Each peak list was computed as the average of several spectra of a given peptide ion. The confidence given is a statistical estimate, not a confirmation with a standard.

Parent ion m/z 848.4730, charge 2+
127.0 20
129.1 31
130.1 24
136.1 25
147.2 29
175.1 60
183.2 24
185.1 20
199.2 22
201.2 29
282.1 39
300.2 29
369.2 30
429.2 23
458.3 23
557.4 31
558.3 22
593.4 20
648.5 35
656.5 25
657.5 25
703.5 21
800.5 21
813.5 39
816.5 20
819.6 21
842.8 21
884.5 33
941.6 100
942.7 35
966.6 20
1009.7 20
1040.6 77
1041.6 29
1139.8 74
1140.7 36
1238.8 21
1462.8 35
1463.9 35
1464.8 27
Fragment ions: [(175.1, "y1"), (558.3, "y6"), (657.5, "y7"), (813.5, "y9"), (884.5, "y10"), (941.6, "y11"), (1040.6, "y12"), (1139.8, "y13"), (1238.8, "y14"), (201.2, "b2"), (458.3, "b5"), (557.4, "b6"), (656.5, "b7"), (300.2, "y3-NH3"), (183.2, "b2-H2O"), (369.2, "b4-H2O"), (942.7, "y11 isotope"), (1041.6, "y12 isotope"), (1140.7, "y13 isotope")]
First choice: EAADAVVVGAGVVGLAAAR
How sure: very high, 99%
Mods: none
Chemical formula: C73H126N22O24
Calculated mass: 1694.9315 Da
Matched intensity: 58%
Backbone bonds with an ion: 10 of 18

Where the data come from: The sample is from Zea mays. Peptides were fragmented with HCD. Low-resolution MS/MS; allow 0.5 m/z on fragment masses.